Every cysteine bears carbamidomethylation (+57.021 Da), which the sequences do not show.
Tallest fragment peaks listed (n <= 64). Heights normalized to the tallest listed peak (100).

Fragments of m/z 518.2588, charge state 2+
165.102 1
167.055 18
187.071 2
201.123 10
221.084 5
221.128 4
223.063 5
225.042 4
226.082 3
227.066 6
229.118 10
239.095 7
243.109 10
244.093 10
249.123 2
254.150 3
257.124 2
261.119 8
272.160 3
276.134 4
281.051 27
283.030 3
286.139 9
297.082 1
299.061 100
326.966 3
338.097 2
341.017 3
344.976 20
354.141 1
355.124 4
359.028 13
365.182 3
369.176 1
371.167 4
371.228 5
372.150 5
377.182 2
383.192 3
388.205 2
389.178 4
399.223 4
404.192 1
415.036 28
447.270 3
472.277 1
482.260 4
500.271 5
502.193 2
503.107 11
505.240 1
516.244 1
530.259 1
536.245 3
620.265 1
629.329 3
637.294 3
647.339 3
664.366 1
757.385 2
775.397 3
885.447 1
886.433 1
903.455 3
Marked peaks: 261.119 [y2 +QN], 389.178 [y3 +Q], 536.245 [y4 +F], 637.294 [y5 +T], 229.118 [b2 +VE], 286.139 [b3 +G], 399.223 [b4 +L], 500.271 [b5 +T], 647.339 [b6 +F], 775.397 [b7 +Q], 903.455 [b8 +Q], 243.109 [y2-H2O], 244.093 [y2-NH3], 371.167 [y3-H2O], 372.150 [y3-NH3], 620.265 [y5-NH3], 482.260 [b5-H2O], 629.329 [b6-H2O], 757.385 [b7-H2O], 885.447 [b8-H2O], 886.433 [b8-NH3], 201.123 [a2], 371.228 [a4], 472.277 [a5], 254.150 [int. GLT-H2O], 272.160 [int. GLT], 377.182 [int. TFQ], 404.192 [int. FQQ], 505.240 [int. TFQQ]
Sequence: VEGLTFQQN
How sure: 0.99
Mods: none | Formula: C45H70N12O16 | Calculated mass: 1034.5033 Da | Mass error: -0.2 ppm | Intensity explained: 29% | Precursor neutral mass: 1034.503 Da | Specificity: one end was not made by the enzyme

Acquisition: Sample conditions: material: plasma. The proteins were cleaved with trypsin. Peptide fragmentation: HCD.